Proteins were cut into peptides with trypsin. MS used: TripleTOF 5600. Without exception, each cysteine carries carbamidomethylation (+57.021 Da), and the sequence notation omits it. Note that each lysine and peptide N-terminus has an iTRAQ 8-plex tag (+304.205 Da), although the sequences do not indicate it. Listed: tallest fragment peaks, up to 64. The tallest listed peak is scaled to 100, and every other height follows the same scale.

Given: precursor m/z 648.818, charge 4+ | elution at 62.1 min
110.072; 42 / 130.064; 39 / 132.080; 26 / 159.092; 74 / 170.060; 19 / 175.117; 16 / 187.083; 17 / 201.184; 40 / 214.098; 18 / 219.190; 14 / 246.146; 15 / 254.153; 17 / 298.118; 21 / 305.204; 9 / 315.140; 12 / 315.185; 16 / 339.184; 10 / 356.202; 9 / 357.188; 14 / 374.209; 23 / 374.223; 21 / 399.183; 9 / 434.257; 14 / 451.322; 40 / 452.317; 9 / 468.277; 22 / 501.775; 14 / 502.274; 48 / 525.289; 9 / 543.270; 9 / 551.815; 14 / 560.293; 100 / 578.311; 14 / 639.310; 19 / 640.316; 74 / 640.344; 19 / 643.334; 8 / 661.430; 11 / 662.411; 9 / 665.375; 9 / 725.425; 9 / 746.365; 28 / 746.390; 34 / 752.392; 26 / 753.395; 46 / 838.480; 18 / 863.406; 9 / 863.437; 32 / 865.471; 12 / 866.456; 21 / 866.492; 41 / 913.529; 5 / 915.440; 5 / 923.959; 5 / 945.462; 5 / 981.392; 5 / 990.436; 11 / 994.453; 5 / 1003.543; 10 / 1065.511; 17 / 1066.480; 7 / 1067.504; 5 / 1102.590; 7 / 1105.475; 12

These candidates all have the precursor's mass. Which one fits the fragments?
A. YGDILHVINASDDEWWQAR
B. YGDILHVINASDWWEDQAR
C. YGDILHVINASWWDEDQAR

Candidate A, YGDILHVINASDDEWWQAR. In terms of matched b and y ions, the counts are 16 for A, 13 for B and 12 for C.

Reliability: secure, 99%
Ions assigned:
110.072,imm(H)
159.092,imm(W)
175.117,y1
315.140,internal WQ
356.202,y3-H2O
357.188,y3-NH3
374.209,y3
468.277,b1
502.274,b6^2
525.289,b2
543.270,y4-NH3
551.815,b7^2
560.293,y4
640.316,b3
665.375,b9^2
746.365,y5
753.395,b4
866.492,b5
915.440,b14-NH3^2
923.959,b14^2
990.436,y7
1003.543,b6
1102.590,b7
1105.475,y8